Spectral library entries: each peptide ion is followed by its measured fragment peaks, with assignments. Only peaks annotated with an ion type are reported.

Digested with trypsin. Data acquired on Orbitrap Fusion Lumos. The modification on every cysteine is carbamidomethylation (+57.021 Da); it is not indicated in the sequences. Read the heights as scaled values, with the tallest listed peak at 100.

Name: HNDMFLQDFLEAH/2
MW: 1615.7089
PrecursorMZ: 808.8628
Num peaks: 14
156.076 100 y1
227.113 45 y2
235.082 12 b2-NH3
349.126 16 b3-H2O
357.176 15 int LQD
361.116 15 int NDM
367.135 31 b3
469.239 11 y4
498.176 14 b4
645.245 42 b5
731.336 11 y6
758.335 28 b6
1001.415 51 b8
1148.486 17 b9
Confidence: 0.99

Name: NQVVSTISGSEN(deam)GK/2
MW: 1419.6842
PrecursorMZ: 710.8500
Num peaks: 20
130.086 5 y1-NH3
147.112 16 y1
199.142 7 int VV
204.133 23 y2
226.082 26 b2-NH3
243.108 100 b2
284.160 9 int STI-H2O
302.172 8 int STI
319.161 14 y3
325.151 20 b3-NH3
342.177 52 b3
424.218 10 b4-NH3
592.259 22 y6
661.288 12 y7-H2O
679.290 63 y7
792.363 15 y8
893.424 16 y9
980.449 71 y10
1079.512 76 y11
1178.578 20 y12
Confidence: 0.98

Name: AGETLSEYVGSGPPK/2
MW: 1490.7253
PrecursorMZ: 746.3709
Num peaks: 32
129.066 8 b2
129.102 8 y1-H2O
136.076 7 immonium Y
147.112 6 y1
155.081 4 int GP
187.070 9 int GE
187.144 10 int TL-CO
197.128 5 int TL-H2O
213.086 11 int ET-H2O
215.139 7 int TL
217.081 4 int SE
231.097 8 int ET
244.165 16 y2
258.108 13 b3
270.108 14 int GET-H2O
288.119 11 int GET
323.208 4 y3-H2O
341.145 16 b4-H2O
341.218 55 y3
359.155 13 b4
398.239 32 y4
454.230 4 b5-H2O
485.271 13 y5
542.291 49 y6
641.360 21 y7
702.337 6 y14-NH3++
804.420 37 y8
915.455 12 y9-H2O
933.461 24 y9
1002.490 11 y10-H2O
1020.494 100 y10
1133.576 28 y11
Confidence: 0.99

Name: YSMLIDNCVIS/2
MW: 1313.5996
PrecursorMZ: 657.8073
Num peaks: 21
133.043 35 immonium C(cam)
136.076 97 immonium Y
201.123 34 y2-H2O
219.134 79 y2
223.108 25 a2
233.091 29 b2-H2O
251.102 46 b2
332.163 38 int SML
343.160 18 int IDN
364.132 83 b3-H2O
382.142 64 b3
390.108 58 int DNC
467.231 42 a4
489.175 22 int DNCV
495.226 100 b4
580.313 22 a5
608.310 48 b5
723.336 29 b6
820.349 19 b7-NH3
837.380 22 b7
997.409 77 b8
Confidence: 0.99